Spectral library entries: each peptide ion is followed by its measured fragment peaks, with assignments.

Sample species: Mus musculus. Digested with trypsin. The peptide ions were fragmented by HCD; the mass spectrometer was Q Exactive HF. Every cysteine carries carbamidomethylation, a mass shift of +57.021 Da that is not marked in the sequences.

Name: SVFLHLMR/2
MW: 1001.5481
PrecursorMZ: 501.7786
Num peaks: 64
120.080 100 immonium F
129.065 3
129.102 30
130.065 36
130.086 15
136.075 14
143.117 3
147.112 19
155.081 7
158.092 6 y1-NH3+
159.091 7
159.112 46 a2+
169.096 3 b2-H2O+
169.133 3
170.060 10
171.112 3
173.128 45
175.118 42 y1+
183.149 8
185.128 5
185.165 5
187.107 13 b2+
187.144 3
189.068 9
191.117 13
197.128 8
199.180 13
201.123 16
212.103 7
214.154 3
217.135 5
222.013 4
222.038 3
226.118 3
227.174 3
228.133 6
233.164 13
234.143 6
242.149 8
244.164 7
251.148 9 internal LH
260.195 3
271.176 3
272.173 3
278.652 13 y4++
306.158 6 y2+
325.185 8
334.175 6 b3+
335.195 3 y5++
341.217 5
347.227 3
362.200 6
392.748 7
398.216 6 internal FLH
414.068 7
419.240 14 y3+
475.286 3
556.300 29 y4+
669.383 15 y5+
678.399 3
702.413 12
717.312 14
801.488 11
816.449 27 y6+
Estimated probability: 0.99

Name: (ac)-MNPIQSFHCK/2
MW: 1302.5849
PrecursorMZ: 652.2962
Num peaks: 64
120.080 85 immonium F
127.086 9
129.102 90 y1-H2O+
130.065 9
130.086 31 y1-NH3+
136.075 17
146.063 35 a1+
147.112 58 y1+
155.081 59
159.091 15
174.057 36 b1+
175.118 20
181.096 6
183.148 63
191.117 23
195.111 6
197.128 6
198.122 20
200.138 9
211.143 21
212.103 6
212.139 7
226.118 66
226.153 7
230.111 9
230.149 6
239.112 17
244.164 25
245.093 17
248.159 21
288.101 33 b2+
298.096 8
304.957 6
304.990 6
307.141 29 y2+
323.170 6
326.169 16
339.201 19 internal PIQ
361.243 6
385.150 8 b3+
430.728 30
443.296 7
444.199 20 y3+
508.750 24 y8++
543.285 15
586.319 6
678.302 32 y5+
732.349 6
763.398 29
788.350 16 y6-H2O+
789.329 26 y6-NH3+
796.445 9
799.431 8
806.354 27 y6+
833.470 50
860.448 100
919.436 24 y7+
931.468 6
988.508 27
1016.492 42 y8+
1059.580 20
1064.506 6
1085.549 16
1175.666 6
Estimated probability: 0.99

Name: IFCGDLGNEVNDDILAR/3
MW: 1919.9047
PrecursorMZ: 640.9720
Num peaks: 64
120.081 100 immonium F
129.102 52
130.065 24
130.086 15
132.080 9
133.060 8
136.075 75
141.066 6
141.102 6
143.117 5
147.113 18
157.096 6
158.092 17 y1-NH3+
159.091 64
169.060 5
171.112 6
173.091 6
173.128 8
175.118 68 y1+
183.149 6
187.070 7
187.087 6
187.144 16
197.128 9
201.122 27
213.086 7
215.138 20
216.098 6
226.082 5
227.102 6
229.117 9
230.077 6
233.164 19 a2+
246.155 9 y2+
249.158 15
254.149 7
261.159 8 b2+
286.141 14 internal GDL
303.176 56
304.951 11
304.991 14
333.085 27 internal CGD
345.102 6 internal NDD
359.240 9 y3+
421.193 7 b3+
469.311 18
472.318 26 y4+
480.157 6
519.247 22
587.349 23 y5+
593.236 7 b5+
636.278 6
680.310 5
682.311 20
702.372 17 y6+
734.350 5
735.350 21
764.310 5
799.397 9 y7-NH3+
816.420 77 y7+
821.328 7
869.387 6
915.478 16 y8+
984.400 8
Estimated probability: 0.99